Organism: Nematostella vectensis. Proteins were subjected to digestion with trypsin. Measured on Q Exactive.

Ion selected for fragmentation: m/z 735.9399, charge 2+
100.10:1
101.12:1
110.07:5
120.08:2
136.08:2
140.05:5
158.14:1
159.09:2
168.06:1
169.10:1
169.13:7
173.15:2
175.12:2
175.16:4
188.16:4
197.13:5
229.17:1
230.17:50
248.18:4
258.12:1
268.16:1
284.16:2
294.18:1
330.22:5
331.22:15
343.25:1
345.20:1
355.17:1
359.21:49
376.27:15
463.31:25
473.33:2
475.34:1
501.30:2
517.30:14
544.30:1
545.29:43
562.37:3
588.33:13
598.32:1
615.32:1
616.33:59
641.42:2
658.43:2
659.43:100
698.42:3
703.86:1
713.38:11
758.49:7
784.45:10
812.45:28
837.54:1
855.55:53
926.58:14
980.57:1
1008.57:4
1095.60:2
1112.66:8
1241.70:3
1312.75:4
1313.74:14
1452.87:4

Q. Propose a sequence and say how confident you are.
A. [TMT6plex]-EWAPVPVSK[TMT6plex] (99%)

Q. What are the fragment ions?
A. y(1) +K[TMT6plex] 376.27 | y(2) +S 463.31 | y(3) +V 562.37 | y(4) +P 659.43 | y(4)++ 330.22 | y(5) +V 758.49 | y(6) +P 855.55 | y(7) +A 926.58 | y(8) +W 1112.66 | b(1) +[TMT6plex]-E 359.21 | b(2) +W 545.29 | b(3) +A 616.33 | b(4) +P 713.38 | b(5) +V 812.45 | b(7) +PV 1008.57 | b(8) +S 1095.60 | y(4)-H2O 641.42 | y(6)-H2O 837.54 | b(3)-H2O 598.32 | a(1) 331.22 | a(2) 517.30 | a(3) 588.33 | a(5) 784.45 | a(7) 980.57 | internal AP 169.10 | internal PV-CO 169.13 | internal PV 197.13 | internal WA 258.12 | internal APV 268.16 | internal PVS 284.16 | internal PVP 294.18 | internal WAP 355.17 | imm(W) 159.09 | cleaved tag 230.17